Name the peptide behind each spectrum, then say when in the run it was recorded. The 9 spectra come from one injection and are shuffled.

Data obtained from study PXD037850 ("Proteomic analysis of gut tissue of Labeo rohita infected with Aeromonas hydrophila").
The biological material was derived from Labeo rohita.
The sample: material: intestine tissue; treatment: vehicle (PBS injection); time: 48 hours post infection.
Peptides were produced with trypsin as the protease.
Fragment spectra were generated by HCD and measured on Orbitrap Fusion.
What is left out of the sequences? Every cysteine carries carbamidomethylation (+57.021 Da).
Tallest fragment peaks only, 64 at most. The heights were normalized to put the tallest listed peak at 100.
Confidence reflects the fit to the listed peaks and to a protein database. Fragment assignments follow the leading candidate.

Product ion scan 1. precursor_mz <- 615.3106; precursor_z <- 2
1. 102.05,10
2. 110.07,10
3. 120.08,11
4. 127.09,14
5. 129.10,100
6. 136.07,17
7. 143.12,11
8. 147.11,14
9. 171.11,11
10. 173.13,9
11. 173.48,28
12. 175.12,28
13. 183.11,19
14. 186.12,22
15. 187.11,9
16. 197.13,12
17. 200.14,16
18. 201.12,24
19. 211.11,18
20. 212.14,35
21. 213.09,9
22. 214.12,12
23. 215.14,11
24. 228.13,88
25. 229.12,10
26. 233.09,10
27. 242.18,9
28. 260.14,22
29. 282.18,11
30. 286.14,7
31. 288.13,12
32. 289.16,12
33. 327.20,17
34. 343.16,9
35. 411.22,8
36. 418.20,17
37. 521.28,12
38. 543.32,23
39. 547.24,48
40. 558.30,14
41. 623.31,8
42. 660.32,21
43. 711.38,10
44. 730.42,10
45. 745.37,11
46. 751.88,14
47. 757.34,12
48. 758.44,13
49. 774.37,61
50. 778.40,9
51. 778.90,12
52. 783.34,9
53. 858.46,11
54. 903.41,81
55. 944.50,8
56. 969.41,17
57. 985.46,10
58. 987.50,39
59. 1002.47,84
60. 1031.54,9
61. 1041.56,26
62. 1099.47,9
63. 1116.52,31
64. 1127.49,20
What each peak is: 228.13: b2 | 1002.47: y8 | 903.41: y7 | 774.37: y6 | 547.24: y4 | 1116.52: y9 | 175.12: y1 | 201.12: internal VE-CO | 186.12: internal NV-CO | 660.32: y5 | 211.11: b2-NH3 | 327.20: b3 | 418.20: y3 | 200.14: a2 | 289.16: y2 | 214.12: internal NV | 757.34: y6-NH3 | 102.05: immonium E | 229.12: internal VE | 343.16: internal NVE
Candidate: INVENIEENR
Confidence: secure, 99%
RT (min): 47.0

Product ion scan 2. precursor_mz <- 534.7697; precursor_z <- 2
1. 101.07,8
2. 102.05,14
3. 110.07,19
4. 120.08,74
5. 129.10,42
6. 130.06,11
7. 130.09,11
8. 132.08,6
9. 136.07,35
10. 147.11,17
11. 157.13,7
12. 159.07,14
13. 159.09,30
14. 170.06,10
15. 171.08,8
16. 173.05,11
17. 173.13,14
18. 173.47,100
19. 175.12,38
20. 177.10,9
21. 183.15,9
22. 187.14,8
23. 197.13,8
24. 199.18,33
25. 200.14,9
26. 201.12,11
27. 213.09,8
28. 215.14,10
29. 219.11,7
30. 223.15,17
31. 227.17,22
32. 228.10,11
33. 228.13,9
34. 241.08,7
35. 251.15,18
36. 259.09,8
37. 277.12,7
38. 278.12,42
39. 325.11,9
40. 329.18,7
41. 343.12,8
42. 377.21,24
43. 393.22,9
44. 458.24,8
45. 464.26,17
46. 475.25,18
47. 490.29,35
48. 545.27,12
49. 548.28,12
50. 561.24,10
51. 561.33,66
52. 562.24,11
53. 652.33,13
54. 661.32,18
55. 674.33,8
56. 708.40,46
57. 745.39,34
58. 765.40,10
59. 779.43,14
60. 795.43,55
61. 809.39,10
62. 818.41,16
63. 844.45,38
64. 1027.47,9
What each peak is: 120.08: immonium F | 561.33: y5 | 795.43: y7 | 708.40: y6 | 175.12: y1 | 490.29: y4 | 377.21: y3 | 173.05: b2 | 343.12: b4-H2O
Candidate: DGTSFALTTR
Confidence: secure, 99%
RT (min): 53.7

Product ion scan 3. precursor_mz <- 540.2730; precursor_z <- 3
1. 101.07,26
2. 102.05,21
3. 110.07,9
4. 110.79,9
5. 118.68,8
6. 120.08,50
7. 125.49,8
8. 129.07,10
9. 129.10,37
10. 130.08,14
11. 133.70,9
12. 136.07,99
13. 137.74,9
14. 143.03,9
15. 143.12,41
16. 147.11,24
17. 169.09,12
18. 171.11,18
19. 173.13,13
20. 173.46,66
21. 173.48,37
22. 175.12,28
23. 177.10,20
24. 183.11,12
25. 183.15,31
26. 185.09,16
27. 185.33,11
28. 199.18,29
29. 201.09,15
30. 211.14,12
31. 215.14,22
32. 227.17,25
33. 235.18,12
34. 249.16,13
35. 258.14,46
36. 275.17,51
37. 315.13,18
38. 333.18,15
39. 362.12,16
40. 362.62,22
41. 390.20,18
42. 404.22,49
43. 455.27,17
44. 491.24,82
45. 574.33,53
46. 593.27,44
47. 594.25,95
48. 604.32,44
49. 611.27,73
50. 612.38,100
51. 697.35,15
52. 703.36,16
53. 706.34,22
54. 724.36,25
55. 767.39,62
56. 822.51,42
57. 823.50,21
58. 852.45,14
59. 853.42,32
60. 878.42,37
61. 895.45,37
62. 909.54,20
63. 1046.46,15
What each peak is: 136.07: immonium Y | 594.25: b6-NH3 | 491.24: y4 | 611.27: b6 | 767.39: y6 | 275.17: y2 | 258.14: y2-NH3 | 604.32: y5 | 593.27: b6-H2O | 129.10: y1-H2O | 878.42: y7-NH3 | 895.45: y7 | 101.07: a1 | 724.36: b7 | 147.11: y1 | 215.14: internal LT | 706.34: b7-H2O | 102.05: immonium E | 315.13: internal AEN | 390.20: y3 | 201.09: internal AE | 697.35: y12(2+) | 130.08: y1-NH3 | 169.09: internal PA
Candidate: QPAENALQYLTDQK
Confidence: secure, 99%
RT (min): 70.0

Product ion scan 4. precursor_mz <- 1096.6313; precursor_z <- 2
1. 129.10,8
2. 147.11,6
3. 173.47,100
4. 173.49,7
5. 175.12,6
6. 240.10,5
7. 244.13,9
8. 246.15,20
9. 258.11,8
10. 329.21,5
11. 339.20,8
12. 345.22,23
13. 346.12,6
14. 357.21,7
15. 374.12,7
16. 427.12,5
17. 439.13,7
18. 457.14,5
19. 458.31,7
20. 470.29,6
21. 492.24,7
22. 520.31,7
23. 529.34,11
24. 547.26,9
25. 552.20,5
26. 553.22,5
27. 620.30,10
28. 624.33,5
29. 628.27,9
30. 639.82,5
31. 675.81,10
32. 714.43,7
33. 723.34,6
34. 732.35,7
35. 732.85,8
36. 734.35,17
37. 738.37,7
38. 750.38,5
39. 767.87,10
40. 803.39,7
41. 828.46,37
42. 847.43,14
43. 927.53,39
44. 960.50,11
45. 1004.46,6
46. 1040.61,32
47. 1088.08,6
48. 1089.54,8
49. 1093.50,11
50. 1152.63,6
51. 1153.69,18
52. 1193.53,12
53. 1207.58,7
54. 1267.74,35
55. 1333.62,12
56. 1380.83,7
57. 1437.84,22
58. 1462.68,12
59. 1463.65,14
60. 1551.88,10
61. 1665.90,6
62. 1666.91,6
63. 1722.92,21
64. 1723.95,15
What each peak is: 927.53: y9 | 828.46: y8 | 1267.74: y12 | 1040.61: y10 | 345.22: y3 | 1437.84: y14 | 246.15: y2 | 1153.69: y11 | 529.34: y5 | 1551.88: y15 | 244.13: b3 | 339.20: b4-H2O | 129.10: a2 | 738.37: b8-NH3 | 357.21: b4 | 1380.83: y13 | 458.31: y4 | 1152.63: b12 | 175.12: y1 | 470.29: b5 | 329.21: a4 | 624.33: b7-NH3
Candidate: VGSLLGNNGLNLLVNNAAIVAR
Confidence: secure, 99%
RT (min): 95.1

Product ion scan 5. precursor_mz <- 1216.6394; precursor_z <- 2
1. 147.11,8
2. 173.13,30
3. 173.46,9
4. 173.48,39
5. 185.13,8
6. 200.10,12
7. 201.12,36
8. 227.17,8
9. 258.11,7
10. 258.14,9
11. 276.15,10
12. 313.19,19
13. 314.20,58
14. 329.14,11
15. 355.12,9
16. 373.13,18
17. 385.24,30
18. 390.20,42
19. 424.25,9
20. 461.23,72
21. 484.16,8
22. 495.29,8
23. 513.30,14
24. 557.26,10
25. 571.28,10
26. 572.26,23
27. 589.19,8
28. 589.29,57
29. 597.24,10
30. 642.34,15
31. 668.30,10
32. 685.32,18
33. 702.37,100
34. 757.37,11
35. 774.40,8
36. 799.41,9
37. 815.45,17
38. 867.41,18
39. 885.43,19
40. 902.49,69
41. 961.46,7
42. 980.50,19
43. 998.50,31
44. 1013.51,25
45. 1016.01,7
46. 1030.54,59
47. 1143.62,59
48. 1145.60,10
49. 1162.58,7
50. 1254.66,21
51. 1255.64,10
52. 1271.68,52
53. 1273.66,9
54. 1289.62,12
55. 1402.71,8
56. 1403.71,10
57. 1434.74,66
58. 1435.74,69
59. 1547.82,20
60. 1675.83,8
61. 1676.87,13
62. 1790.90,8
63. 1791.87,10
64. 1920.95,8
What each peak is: 702.37: y6 | 461.23: y4 | 902.49: y8 | 1435.74: y12 13C | 1434.74: y12 | 1030.54: y9 | 1143.62: y10 | 314.20: b3 | 589.29: y5 | 1271.68: y11 | 390.20: y3 | 201.12: b2 | 998.50: b9 | 385.24: b4 | 173.13: a2 | 1013.51: y9-NH3 | 572.26: y5-NH3 | 1254.66: y11-NH3 | 1547.82: y13 | 885.43: b8 | 980.50: b9-H2O | 313.19: internal LAQ | 867.41: b8-H2O | 373.13: internal QED | 815.45: y7 | 642.34: b6 | 513.30: b5 | 200.10: internal AQ | 1289.62: b11 | 757.37: b7 | 329.14: internal AQE | 571.28: y5-H2O | 276.15: y2 | 1403.71: b12 13C | 355.12: internal QED-H2O | 258.14: y2-H2O | 227.17: internal IL | 1402.71: b12 | 1790.90: y15 | 495.29: b5-H2O | 147.11: y1 | 185.13: internal LA | 1016.01: y17-NH3(2+) | 258.11: internal QE
Candidate: SILAQEDQLYQLQSILQANEK
Confidence: secure, 99%
RT (min): 95.3

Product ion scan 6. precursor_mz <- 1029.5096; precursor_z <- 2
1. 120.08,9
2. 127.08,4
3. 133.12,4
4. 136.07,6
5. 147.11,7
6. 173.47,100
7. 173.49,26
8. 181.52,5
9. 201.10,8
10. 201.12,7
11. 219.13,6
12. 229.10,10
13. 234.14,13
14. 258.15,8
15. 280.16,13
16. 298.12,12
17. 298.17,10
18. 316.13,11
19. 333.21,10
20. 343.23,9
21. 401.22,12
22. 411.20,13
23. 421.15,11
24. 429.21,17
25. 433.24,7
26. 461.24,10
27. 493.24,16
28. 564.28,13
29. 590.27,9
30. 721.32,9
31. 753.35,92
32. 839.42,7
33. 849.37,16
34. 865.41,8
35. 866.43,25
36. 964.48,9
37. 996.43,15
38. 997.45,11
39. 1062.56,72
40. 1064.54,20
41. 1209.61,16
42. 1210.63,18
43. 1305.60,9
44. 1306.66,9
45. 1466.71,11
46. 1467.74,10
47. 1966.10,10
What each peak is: 753.35: y6 | 1062.56: y9 | 866.43: y7 | 1210.63: y10 13C | 429.21: b4 | 1209.61: y10 | 493.24: y4 | 849.37: b7 | 996.43: b8 | 234.14: y2 | 411.20: b4-H2O | 280.16: internal PSL-H2O | 298.12: b3-H2O | 401.22: a4 | 316.13: b3 | 1466.71: y12 | 421.15: internal PYC | 229.10: b2 | 333.21: y3 | 298.17: internal PSL | 721.32: b6 | 120.08: immonium F | 590.27: internal PSLYE | 201.10: a2 | 147.11: y1 | 201.12: internal SL | 136.07: immonium Y
Candidate: MPSLYEQFPVLPYCVSK
Confidence: secure, 99%
RT (min): 93.7

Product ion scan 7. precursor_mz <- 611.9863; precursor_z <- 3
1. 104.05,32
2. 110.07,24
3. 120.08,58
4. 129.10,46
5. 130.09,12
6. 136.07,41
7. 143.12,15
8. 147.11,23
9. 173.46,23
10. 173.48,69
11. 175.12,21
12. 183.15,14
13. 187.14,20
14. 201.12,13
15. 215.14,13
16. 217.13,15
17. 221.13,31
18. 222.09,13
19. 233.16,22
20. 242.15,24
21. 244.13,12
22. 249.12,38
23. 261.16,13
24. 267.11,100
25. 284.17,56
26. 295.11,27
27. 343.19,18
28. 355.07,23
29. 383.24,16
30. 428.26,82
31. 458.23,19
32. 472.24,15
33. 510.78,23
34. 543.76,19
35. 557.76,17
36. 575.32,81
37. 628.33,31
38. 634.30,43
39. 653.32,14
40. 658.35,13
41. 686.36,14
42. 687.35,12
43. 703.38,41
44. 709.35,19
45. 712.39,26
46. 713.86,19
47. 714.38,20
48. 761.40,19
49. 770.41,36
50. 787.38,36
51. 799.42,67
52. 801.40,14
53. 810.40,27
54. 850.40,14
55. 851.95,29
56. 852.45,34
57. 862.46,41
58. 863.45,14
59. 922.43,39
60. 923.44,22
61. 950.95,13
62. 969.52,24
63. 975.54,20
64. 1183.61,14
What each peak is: 267.11: a2 | 799.42: y7 | 284.17: y2 | 129.10: y1-H2O | 136.07: immonium Y | 922.43: b8 | 770.41: y14(2+) | 852.45: y15(2+) 13C | 104.05: immonium M | 851.95: y15(2+) | 295.11: b2 | 712.39: y6 | 969.52: y9 | 110.07: immonium H | 147.11: y1 | 713.86: y13(2+) | 761.40: y14-H2O(2+) | 343.19: internal KDV | 383.24: y3 | 472.24: internal LDKD | 1183.61: y11 | 130.09: y1-NH3
Candidate: MYLDKDVGISSELVHK
Confidence: secure, 99%
RT (min): 58.1

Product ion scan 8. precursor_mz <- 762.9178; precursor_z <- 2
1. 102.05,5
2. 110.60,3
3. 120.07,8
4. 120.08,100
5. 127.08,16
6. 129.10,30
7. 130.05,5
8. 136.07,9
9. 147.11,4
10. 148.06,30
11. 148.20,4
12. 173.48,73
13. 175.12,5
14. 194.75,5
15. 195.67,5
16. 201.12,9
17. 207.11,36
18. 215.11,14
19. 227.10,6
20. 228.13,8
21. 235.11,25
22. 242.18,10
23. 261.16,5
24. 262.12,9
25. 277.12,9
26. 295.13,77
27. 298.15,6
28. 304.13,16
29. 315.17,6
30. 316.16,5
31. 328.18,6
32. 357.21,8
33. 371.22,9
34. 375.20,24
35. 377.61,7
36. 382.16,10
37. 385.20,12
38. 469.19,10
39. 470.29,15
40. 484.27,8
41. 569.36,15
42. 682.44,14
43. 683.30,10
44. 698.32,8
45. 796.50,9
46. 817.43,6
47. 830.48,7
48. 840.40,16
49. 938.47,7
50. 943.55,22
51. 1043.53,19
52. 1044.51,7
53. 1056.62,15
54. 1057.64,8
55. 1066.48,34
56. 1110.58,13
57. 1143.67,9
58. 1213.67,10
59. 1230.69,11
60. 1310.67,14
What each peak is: 120.08: immonium F | 295.13: y2 | 207.11: internal SF-CO | 148.06: y1 | 235.11: internal SF | 375.20: internal LNF | 943.55: b8 | 470.29: b4 | 569.36: b5 | 1056.62: b9 | 682.44: b6 | 1230.69: b11 | 382.16: y3 | 242.18: b2 | 469.19: y4 | 1213.67: b11-NH3 | 262.12: internal NF | 201.12: internal LS | 371.22: b3 | 1143.67: b10 | 277.12: y2-H2O | 228.13: internal LN | 357.21: internal KEV | 328.18: internal EVV | 102.05: immonium E | 130.05: y1-H2O | 261.16: internal FL
Candidate: LKEVVLNFLSSFE
Confidence: secure, 99%
RT (min): 97.6

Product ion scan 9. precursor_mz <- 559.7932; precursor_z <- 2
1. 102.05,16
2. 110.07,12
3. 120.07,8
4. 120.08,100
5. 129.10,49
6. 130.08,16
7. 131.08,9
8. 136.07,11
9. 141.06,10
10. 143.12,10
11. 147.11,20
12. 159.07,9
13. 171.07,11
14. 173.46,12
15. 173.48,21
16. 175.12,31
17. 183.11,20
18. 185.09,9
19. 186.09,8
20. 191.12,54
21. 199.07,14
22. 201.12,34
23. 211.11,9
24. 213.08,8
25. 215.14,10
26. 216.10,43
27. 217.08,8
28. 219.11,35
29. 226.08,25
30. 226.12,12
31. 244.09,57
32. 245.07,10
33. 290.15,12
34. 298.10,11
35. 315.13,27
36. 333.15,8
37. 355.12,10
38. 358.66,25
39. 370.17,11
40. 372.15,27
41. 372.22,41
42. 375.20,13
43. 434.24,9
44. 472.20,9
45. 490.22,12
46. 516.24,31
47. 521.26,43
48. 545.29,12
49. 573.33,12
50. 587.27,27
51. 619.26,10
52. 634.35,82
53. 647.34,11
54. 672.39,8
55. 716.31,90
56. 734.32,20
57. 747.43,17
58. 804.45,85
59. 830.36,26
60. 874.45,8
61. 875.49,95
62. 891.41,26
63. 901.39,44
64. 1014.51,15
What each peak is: 875.49: y9 | 804.45: y8 | 634.35: y6 | 244.09: b2 | 216.10: a2 | 521.26: y5 | 175.12: y1 | 372.15: b4 | 315.13: b3 | 226.08: b2-H2O | 747.43: y7 | 102.05: immonium E | 298.10: b3-NH3 | 355.12: b4-NH3 | 434.24: y4
Candidate: NEAGIISSTAR
Confidence: secure, 99%
RT (min): 37.3